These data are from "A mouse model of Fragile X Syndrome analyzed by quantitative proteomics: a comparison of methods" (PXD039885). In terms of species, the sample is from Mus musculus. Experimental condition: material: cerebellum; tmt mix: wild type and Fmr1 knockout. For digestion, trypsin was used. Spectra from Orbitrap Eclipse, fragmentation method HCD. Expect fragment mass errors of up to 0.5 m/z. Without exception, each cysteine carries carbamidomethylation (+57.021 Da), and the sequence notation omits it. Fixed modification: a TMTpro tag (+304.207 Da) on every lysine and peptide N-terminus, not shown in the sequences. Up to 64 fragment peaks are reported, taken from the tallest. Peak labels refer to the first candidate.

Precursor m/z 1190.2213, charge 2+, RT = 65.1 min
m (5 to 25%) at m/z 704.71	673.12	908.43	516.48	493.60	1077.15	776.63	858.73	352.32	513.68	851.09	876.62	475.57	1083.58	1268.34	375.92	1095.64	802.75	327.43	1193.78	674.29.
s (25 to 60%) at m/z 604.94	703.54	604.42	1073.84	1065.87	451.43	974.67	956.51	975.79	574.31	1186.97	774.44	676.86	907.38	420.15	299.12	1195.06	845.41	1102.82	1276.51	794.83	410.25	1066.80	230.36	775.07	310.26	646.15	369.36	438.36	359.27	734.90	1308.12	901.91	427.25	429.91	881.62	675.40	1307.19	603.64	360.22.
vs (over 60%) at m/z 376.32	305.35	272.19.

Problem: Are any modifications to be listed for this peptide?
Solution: None.

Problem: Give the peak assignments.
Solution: y2 (272.19), b1 (376.32), b2 (475.57), b3 (604.42), a4 (675.40), b4 (703.54), b4 M+1 (704.71), b5 (774.44), b7-H2O (956.51), b7 (974.67), y10 (1065.87), y10 M+1 (1066.80), b8 (1073.84), b9 (1186.97), y11 (1193.78)

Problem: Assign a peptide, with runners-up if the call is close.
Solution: AVEVATVVIQPTALQLAVPR
Probability correct: 0.99
Alternatives: none

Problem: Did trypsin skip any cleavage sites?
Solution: No missed sites.

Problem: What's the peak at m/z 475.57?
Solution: m/z 475.57 is labelled b2, which refers to the first 2 residues (AV), charge 1+.